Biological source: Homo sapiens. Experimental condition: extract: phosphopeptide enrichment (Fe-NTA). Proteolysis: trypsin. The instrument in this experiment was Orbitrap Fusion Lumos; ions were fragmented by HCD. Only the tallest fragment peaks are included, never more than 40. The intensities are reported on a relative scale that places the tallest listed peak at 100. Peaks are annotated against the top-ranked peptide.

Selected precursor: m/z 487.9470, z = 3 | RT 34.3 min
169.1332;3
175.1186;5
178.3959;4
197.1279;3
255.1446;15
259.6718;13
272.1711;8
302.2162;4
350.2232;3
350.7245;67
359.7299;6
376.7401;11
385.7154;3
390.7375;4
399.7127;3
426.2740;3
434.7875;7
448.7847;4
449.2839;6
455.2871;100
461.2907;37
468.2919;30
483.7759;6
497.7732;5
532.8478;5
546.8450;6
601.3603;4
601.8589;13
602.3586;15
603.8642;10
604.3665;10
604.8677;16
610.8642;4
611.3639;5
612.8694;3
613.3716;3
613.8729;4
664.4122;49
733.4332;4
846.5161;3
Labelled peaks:
ion	m/z
y1 +R	175.1186
y2 +P	272.1711
y4 +PV	468.2919
y6 +PV	664.4122
b2^2 +(+304.21)-GR	259.6718
b4^2 +LS(+79.97)	399.7127
b6^2 +PV	497.7732
y2-NH3	255.1446
y7-H3PO4	733.4332
y8-H3PO4	846.5161
b4-H3PO4^2	350.7245
b6-H3PO4^2	448.7847
b8-H3PO4^2	546.8450
prec-H3PO4^3	455.2871
PV-CO internal	169.1332
PV internal	197.1279
Possible peptides:
* (+304.21)-GRLS(+79.97)PVPVPR [99%]
Mods: a TMTpro tag on the N-terminus and phosphorylation on S4
Formula: C56[13C]7H110N17[15N]2O18P
Precursor error: +0.2 ppm
Bonds covered: 5 of 9
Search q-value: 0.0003
Order not fixed by the main ion series: G1-R2, L3-S4, P5-V6, P7-V8